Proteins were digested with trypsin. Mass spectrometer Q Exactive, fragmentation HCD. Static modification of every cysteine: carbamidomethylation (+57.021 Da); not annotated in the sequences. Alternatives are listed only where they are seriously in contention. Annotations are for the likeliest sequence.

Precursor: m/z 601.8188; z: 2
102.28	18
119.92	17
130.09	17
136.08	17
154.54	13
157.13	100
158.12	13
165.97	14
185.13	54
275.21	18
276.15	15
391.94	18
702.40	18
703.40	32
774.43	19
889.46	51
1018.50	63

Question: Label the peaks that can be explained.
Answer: y2 (275.21), y6 (703.40), y7 (774.43), y8 (889.46), y9 (1018.50), b2 (185.13), y1-NH3 (130.09), a2 (157.13)

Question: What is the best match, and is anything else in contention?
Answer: ALEDAVEAEKK - secure, 99%

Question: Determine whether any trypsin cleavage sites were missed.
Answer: The count is 1, after K10.

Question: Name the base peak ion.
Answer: At m/z 157.13: a2, corresponding to the first 2 residues (AL), charge 1+, minus CO.

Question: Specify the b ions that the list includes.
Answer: b2.

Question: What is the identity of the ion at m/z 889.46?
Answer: That's y8 at m/z 889.46, in other words the last 8 residues (DAVEAEKK), charge 1+.